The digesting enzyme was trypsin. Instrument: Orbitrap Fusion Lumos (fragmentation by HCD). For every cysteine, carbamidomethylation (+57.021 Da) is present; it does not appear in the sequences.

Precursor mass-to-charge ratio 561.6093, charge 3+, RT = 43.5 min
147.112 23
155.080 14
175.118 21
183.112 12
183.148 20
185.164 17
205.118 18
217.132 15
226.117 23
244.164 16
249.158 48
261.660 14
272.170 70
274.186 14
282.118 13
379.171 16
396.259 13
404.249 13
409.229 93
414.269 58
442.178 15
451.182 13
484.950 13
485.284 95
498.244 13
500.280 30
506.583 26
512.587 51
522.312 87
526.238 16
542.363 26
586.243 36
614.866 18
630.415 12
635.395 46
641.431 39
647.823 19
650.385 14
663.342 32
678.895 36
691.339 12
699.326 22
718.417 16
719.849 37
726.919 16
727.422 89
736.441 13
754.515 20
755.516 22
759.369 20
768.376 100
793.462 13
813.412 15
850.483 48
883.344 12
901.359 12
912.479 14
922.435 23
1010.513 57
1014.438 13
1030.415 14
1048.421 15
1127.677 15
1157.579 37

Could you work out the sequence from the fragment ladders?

Charge 3+ and m/z 561.6093 put the neutral mass of the precursor at 1681.806 Da.

Reading the y ions from the C-terminus, with water plus a proton (19.018) as the start:
y1 175.118: +156.100 = R
y2 272.170: +97.052 = P
y3 409.229: +137.059 = H
y4 522.312: +113.083 = L/I
y5 635.395: +113.083 = L/I
y6 736.441: +101.046 = T
y7 793.462: +57.021 = G
y8 850.483: +57.021 = G
y9 1010.513: +160.030 = C(+57.02)
y10 1157.579: +147.066 = F
Last y ion to MH+: 525.23 = an unread stretch

We read the b series from the N-terminus, starting from a proton (1.007):
b? 526.238: +525.231 = an unread stretch
b? 1048.421: +522.183 = an unread stretch

Combined: <gap 525.231>FCGGTLLHPR. These steps give only the mass of each gap. Leu and Ile weigh the same, so both are written L.

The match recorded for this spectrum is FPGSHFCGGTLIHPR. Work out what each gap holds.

525.231: FPGSH, 525.234 by calculation
Total: 1681.815 Da calculated, 1681.806 Da from the precursor.

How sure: secure
Fragment ions:
| m/z | ion |
|---|---|
| 175.118 | y1 |
| 272.170 | y2 |
| 409.229 | y3 |
| 205.118 | y3(2+) |
| 522.312 | y4 |
| 261.660 | y4(2+) |
| 635.395 | y5 |
| 736.441 | y6 |
| 793.462 | y7 |
| 850.483 | y8 |
| 1010.513 | y9 |
| 1157.579 | y10 |
| 647.823 | y11(2+) |
| 691.339 | y12(2+) |
| 719.849 | y13(2+) |
| 768.376 | y14(2+) |
| 512.587 | y14(3+) |
| 526.238 | b5 |
| 1048.421 | b10 |
| 759.369 | y14-18(2+) |
| 1030.415 | b10-18 |
| 217.132 | a2 |
| 498.244 | a5 |
| 155.080 | PG internal |
| 282.118 | GSH internal |
| 379.171 | PGSH internal |